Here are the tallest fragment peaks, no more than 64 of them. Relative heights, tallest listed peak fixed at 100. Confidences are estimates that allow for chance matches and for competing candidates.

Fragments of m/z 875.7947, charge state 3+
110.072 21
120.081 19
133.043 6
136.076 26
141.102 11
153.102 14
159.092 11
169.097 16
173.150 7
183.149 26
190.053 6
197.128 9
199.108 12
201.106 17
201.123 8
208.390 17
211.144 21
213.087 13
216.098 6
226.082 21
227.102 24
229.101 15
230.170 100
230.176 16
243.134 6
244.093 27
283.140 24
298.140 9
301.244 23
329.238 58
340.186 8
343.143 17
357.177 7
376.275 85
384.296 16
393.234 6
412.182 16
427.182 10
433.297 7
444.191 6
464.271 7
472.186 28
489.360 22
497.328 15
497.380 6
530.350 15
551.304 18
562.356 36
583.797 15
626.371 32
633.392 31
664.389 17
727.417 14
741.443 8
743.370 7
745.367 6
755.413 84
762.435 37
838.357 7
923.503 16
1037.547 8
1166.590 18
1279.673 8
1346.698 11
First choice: [+229.1629]-VPAEEPANELPMNEIEAWK[+229.1629]
Certainty: 0.99
PTMs: a TMT 6/10/11-plex tag on the N-terminus and a TMT 6/10/11-plex tag on K19 | Chemical formula: C112[13C]8H187N25[15N]2O36S | Intensity explained: 57% | Backbone bonds with an ion: 12 of 18 | From protein: 5'-3' exonuclease PLD3 (PLD3, Q8IV08) | Protein's organism: Homo sapiens | Order not fixed by the main ion series: P2-A3, P6-A7, P11-I15
Explained peaks:
ion	m/z
y1	376.275
y2	562.356
y3	633.392
y4	762.435
y9	1346.698
b1	329.238
b3	497.328
b4	626.371
b5	755.413
b7	923.503
b8	1037.547
b9	1166.590
b10	1279.673
a1	301.244
a5	727.417
int. PAN	283.140
int. PAE	298.140
int. ELP	340.186
int. PMN	343.143
int. NEL	357.177
int. EPAN	412.182
int. PAEE	427.182
int. PMNE	472.186
Imm-W	159.092
cleaved tag	230.170

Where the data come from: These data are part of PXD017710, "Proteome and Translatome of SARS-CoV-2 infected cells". Sample origin: Homo sapiens. The proteins underwent trypsin digestion. Measured on Q Exactive HF (HCD).